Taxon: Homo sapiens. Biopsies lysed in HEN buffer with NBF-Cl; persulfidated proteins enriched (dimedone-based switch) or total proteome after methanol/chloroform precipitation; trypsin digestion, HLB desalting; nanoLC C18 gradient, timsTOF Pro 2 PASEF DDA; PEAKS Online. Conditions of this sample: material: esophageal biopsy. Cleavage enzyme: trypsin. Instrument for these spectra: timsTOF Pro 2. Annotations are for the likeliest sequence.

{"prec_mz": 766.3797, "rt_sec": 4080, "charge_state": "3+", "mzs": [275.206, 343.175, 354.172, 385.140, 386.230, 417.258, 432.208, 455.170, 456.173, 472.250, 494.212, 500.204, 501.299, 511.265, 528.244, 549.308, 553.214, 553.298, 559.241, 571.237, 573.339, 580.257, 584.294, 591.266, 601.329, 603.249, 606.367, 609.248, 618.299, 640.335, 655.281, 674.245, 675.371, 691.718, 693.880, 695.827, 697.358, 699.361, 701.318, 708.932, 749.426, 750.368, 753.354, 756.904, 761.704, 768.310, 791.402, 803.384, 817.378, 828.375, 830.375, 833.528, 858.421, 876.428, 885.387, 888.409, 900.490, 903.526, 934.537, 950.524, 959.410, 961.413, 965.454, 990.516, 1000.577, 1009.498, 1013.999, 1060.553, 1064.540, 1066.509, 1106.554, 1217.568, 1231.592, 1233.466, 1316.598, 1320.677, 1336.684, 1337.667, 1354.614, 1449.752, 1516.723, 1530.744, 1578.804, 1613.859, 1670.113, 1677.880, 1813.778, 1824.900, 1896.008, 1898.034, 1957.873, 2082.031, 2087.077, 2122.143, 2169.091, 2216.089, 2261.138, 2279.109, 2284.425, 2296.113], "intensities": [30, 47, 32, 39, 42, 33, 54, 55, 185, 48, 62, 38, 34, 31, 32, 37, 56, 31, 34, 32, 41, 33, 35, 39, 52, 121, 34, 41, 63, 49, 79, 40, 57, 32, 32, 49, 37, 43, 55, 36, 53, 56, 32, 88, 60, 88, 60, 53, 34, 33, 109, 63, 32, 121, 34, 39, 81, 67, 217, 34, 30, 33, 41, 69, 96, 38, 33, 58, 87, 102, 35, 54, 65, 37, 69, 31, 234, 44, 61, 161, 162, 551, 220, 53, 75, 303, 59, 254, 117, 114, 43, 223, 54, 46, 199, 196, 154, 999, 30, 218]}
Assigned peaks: 275.206 y2, 606.367 y5, 833.528 y7, 640.335 y11^2, 1336.684 y12, 1449.752 y13, 1578.804 y14, 1677.880 y15, 1896.008 y17, 2082.031 y19, 2169.091 y20, 385.140 b4-NH3, 456.173 b5-NH3, 603.249 b6-NH3, 701.318 b7-H2O, 830.375 b8-H2O
Proposed peptide: QSGEAFVELGSEDDVKM(ox)ALKK [0.99]
Modified residues: oxidation on M17
Molecular formula: C98H161N25O36S
Monoisotopic mass: 2296.1257 Da
Mass error: -3.7 ppm
Share of listed intensity explained: 25%
Bond coverage: 11 of 20
Protein's organism: Homo sapiens
Observed mass: 2296.117 Da
Residues whose order the peaks leave open: G3-E4, A5-F6, S11-D14, V15-K16, M17-L19